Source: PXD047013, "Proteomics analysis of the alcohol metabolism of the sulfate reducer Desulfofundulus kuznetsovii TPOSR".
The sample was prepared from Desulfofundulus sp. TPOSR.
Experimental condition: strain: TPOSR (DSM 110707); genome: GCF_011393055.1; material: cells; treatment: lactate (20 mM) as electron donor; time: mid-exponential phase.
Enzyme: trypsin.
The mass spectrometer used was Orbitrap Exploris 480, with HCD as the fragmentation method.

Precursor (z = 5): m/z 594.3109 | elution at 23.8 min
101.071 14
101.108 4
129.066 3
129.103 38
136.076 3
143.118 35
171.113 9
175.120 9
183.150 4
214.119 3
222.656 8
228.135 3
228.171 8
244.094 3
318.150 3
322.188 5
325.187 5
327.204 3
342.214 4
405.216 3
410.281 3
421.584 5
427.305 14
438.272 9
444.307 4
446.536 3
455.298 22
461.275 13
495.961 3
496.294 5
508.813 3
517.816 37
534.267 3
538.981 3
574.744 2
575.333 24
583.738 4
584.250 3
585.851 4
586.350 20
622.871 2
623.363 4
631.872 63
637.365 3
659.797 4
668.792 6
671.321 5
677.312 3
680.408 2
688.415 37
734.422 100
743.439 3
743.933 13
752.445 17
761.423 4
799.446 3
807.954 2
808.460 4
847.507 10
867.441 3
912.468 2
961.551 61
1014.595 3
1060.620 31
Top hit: GLM(ox)TTVHSYTNDQQILDLPHKDLRR (confidence 0.90)
Calculated mass: 2966.5032 Da | Precursor mass error: +5.0 ppm | Neutral mass: 2966.518 Da
Assigned peaks:
Imm-Q	101.071
Imm-K	101.108
Imm-Y	136.076
a2	143.118
b2	171.113
y1	175.120
y3++	222.656
int DQ	244.094
b3	318.150
y10+++	421.584
y3	444.307
y7++	461.275
y8-H2O++	508.813
y8++	517.816
y9++	575.333
y10-H2O++	622.871
y10-NH3++	623.363
y10++	631.872
b12-H2O++	659.797
b12++	668.792
y11++	688.415
y12-H2O++	743.439
y12-NH3++	743.933
y12++	752.445
y13-NH3++	807.954
y13-NH3++ isotope	808.460
Looks chimeric with: KVNIPSYLVR, 2+, precursor 594.86. Ions: b2 228.171, b3 342.214, b4 455.298, y5 637.365, y6 734.422, y7 847.507, y8 961.551, b9 1014.595, y9 1060.620